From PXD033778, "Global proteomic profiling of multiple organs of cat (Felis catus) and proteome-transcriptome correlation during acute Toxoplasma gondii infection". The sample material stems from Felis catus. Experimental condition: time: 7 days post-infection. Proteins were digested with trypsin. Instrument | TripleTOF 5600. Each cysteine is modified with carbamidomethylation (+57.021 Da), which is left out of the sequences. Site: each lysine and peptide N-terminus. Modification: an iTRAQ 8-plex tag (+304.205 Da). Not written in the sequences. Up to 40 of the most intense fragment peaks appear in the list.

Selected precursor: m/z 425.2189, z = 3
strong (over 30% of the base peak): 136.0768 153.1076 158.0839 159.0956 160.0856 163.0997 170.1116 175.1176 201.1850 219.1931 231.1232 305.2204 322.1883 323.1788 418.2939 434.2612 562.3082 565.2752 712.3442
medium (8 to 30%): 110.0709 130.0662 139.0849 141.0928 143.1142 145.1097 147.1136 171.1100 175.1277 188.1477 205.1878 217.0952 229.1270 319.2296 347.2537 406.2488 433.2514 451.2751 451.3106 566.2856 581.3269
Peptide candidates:
  EQFNEFR (confidence 98%)
Mods: only the fixed ones; Formula: C50[13C]7H84N15[15N]O17; Precursor error: -4.5 ppm; Intensity explained: 22%; Bonds covered: 5 of 6; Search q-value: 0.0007; Residues the ladder does not order: N4-E5
What each peak is:
175.1176 y1
322.1883 y2
434.2612 b1
562.3082 b2
565.2752 y4
712.3442 y5